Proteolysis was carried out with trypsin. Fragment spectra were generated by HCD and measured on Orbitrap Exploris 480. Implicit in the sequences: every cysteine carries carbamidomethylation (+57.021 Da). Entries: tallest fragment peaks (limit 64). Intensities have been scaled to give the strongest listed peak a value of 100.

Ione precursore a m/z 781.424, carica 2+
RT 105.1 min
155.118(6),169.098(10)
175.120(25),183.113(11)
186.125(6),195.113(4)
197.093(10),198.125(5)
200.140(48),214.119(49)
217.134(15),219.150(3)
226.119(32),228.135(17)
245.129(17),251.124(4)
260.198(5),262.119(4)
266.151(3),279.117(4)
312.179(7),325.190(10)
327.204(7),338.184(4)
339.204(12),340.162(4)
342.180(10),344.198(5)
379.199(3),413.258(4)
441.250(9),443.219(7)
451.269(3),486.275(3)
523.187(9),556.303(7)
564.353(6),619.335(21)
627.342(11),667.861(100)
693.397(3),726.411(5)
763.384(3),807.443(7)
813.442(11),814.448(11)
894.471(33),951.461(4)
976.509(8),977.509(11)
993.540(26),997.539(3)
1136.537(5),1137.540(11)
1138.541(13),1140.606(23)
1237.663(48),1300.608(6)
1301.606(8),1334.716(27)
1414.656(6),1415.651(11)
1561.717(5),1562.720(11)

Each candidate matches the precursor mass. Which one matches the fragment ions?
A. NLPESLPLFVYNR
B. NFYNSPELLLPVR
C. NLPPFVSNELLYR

C fits best.

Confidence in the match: 0.99
Interpreted peaks: y1 = 175.120, internal PP = 195.113, a2 = 200.140, internal PF-28 = 217.134, b2 = 228.135, internal PF = 245.129, b3 = 325.190, y2 = 338.184, internal PPF = 342.180, internal PFV = 344.198, y3 = 451.269, y4 = 564.353, y10(2+) = 619.335, y11(2+) = 667.861, y5 = 693.397, y6 = 807.443, y7 = 894.471, y8-17 = 976.509, y8 = 993.540, y9 = 1140.606, y10 = 1237.663, y11 = 1334.716
Further peaks fit a co-eluting peptide: VNLNPQLFNYCYSVALMHR, charge 3, m/z 780.39; its peaks: b2 = 214.119, y2 = 312.179, b3 = 327.204, b4 = 441.250, y3 = 443.219, y4 = 556.303, y5 = 627.342, y6 = 726.411, y7 = 813.442, y9 = 1136.537